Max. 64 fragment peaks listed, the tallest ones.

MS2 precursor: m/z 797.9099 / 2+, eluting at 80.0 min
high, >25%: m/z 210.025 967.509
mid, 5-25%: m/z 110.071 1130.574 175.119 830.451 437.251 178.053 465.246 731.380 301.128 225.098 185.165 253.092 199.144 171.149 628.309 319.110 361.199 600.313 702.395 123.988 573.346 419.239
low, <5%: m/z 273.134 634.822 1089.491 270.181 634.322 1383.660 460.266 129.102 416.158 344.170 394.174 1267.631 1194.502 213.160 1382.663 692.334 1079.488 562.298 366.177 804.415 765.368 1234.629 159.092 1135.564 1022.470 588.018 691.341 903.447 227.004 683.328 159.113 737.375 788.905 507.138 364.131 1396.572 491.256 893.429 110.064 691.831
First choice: VIDHYHQELVWR
Chance of being right: 99%
Modified residues: none
Elemental formula: C74H107N21O19
Theoretical neutral mass: 1593.8052 Da
Precursor error: +0.0 ppm
Share of listed intensity explained: 56%
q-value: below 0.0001
Neutral mass: 1593.805 Da
Order not shown by the fragments: V1-I2
Annotation:
175.119,y1
361.199,y2
460.266,y3
573.346,y4
702.395,y5
830.451,y6
967.509,y7
1130.574,y8
1267.631,y9
634.322,y9++
1382.663,y10
691.831,y10++
213.160,b2
465.246,b4
628.309,b5
765.368,b6
893.429,b7
1022.470,b8
1135.564,b9
1234.629,b10
344.170,y2-NH3
683.328,y10-NH3++
185.165,a2
437.251,a4
600.313,a5
737.375,a6
788.905,precursor-H2O++
225.098,internal DH-CO
253.092,internal DH
273.134,internal HY-CO
301.128,internal HY
366.177,internal IDH
416.158,internal DHY
110.071,Imm-H
159.092,Imm-W
634.822,y9++ 13C
692.334,y10++ 13C
1383.660,y10 13C

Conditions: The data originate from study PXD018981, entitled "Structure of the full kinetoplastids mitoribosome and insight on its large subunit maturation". The study's record names Leishmania tarentolae and Trypanosoma cruzi cruzi. The proteins underwent trypsin digestion. Mass spectrometer: Q Exactive. Fragmentation method: HCD.